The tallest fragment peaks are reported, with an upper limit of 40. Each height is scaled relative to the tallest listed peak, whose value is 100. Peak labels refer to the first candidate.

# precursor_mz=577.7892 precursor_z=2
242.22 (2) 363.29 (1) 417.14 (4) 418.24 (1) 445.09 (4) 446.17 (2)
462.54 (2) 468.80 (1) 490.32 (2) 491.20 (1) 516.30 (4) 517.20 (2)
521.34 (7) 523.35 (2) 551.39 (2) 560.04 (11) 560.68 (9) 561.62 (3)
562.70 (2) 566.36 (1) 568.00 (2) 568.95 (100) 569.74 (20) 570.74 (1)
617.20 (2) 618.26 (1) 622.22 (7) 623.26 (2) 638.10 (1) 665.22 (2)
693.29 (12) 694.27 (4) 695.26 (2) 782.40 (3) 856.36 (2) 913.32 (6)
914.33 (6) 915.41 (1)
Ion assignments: 521.34 is y5; 622.22 is y6 +T; 693.29 is y7 +A; 913.32 is y9 +GY; 445.09 is b4-NH3; 516.30 is b5-NH3; 617.20 is b6-NH3; 568.95 is precursor-H2O^2; 618.26 is b6-NH3 13C; 623.26 is y6 13C; 694.27 is y7 13C
Candidate sequences: {"QIGYATGTSEK": "99%"}
Modifications: none
Elemental formula: C49H79N13O19
Monoisotopic mass: 1153.5615 Da
Precursor mass error: +2.0 ppm
Bonds covered: 4 of 10
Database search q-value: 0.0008
From protein: Carbamoyl phosphate synthase arginine-specific large chain, chloroplastic (KP509_04G106800, A0A8T2V0C5)
Residues: 628-638
Species: Ceratopteris richardii
Measured neutral mass: 1153.564 Da
Stretches of unproven order: Q1-I2, G3-Y4, G7-K11

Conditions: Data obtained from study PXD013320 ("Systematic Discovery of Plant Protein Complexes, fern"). Biological source: Ceratopteris richardii. Sample conditions: run type: fraction series; material: frond extract; extract: native extract, size exclusion chromatography. Digested with trypsin. Source instrument: Orbitrap Fusion. The fragment scans are low resolution (about ±0.5 m/z).